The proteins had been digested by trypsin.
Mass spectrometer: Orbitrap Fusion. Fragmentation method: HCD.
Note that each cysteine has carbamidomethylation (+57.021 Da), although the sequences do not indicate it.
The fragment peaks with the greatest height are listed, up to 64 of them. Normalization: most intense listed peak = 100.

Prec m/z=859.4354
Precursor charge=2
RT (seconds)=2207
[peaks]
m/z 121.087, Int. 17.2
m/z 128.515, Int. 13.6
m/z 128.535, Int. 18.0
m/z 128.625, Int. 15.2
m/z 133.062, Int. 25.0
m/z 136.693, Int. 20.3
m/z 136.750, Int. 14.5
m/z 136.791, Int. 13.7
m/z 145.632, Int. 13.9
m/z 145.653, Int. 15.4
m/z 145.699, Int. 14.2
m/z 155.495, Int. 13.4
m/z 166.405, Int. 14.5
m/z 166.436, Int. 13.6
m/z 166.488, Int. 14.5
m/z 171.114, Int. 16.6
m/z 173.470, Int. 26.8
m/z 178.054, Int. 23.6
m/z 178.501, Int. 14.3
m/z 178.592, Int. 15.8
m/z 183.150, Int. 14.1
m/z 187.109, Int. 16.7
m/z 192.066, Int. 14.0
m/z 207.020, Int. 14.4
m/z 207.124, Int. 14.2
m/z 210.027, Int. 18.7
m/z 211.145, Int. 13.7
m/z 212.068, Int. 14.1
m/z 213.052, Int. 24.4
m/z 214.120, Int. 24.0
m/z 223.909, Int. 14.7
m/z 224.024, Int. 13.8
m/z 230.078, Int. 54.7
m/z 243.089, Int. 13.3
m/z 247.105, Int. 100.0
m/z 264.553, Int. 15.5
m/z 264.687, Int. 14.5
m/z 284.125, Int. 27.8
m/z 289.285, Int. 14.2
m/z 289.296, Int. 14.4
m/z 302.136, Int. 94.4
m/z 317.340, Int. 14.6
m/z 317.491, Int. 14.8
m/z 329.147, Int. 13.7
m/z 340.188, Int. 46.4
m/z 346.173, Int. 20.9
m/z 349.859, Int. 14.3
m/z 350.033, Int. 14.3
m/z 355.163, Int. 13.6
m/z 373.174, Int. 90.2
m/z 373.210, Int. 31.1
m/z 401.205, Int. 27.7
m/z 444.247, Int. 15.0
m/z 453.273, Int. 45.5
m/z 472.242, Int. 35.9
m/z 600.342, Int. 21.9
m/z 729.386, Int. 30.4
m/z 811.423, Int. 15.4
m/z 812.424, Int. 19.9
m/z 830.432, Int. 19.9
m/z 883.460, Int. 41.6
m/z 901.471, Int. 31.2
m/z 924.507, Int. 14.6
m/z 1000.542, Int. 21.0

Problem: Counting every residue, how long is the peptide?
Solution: The peptide has 16 residues.

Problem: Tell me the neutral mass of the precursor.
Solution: First m/z − 1.00728, then × 2: 1716.856 Da.

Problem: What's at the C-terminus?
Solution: Asparagine, i.e. N.

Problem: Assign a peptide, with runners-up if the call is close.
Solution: VSDVAPIELFETAVNN 99%

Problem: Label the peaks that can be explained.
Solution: y1 133.06, y2 247.11, y3 346.17, b2 187.11, b3 302.14, b4 401.21, b5 472.24, b8 811.42, b9 924.51, y2-NH3 230.08, y3-NH3 329.15, b3-H2O 284.13, a4 373.21, a5 444.25, PIE internal 340.19, SDVA internal 373.17, PIEL internal 453.27, PIELF internal 600.34, PIELFE internal 729.39

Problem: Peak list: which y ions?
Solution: y1, y2 and y3.

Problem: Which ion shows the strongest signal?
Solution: The ion y2 accounts for m/z 247.105: the last 2 residues (NN), charge 1+.